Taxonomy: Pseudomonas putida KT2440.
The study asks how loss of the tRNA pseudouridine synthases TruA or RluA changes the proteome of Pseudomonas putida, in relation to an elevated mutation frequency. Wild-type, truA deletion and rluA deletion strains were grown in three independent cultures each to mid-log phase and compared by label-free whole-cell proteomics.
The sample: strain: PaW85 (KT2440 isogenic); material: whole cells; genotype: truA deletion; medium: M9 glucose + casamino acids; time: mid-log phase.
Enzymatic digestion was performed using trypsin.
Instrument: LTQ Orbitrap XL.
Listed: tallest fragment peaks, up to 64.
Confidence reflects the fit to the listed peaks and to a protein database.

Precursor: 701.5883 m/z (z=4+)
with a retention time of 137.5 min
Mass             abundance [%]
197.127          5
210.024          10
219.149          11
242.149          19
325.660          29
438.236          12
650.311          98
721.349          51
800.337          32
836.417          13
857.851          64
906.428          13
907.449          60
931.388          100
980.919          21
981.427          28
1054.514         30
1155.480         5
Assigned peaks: 438.236 [y4] | 650.311 [y6] | 325.660 [y6^2] | 721.349 [y7] | 906.428 [y9] | 836.417 [b7] | 907.449 [b8] | 1054.514 [b9]
First choice: ILHEDLDAFMSKPQSNAGQAPDGYAK
Certainty: very likely
Modifications: none
Chemical formula: C122H187N33O41S
Error: -1.5 ppm
Intensity explained: 51%
Cleavages seen: 7 of 25
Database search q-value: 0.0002
Source protein: Dihydrolipoamide acetyltransferase component of pyruvate dehydrogenase complex (bkdB, Q88EQ0)
Species: Pseudomonas putida
Order taken from the database: I1-D7, M10-A17, G18-Q19, P21-D22, G23-K26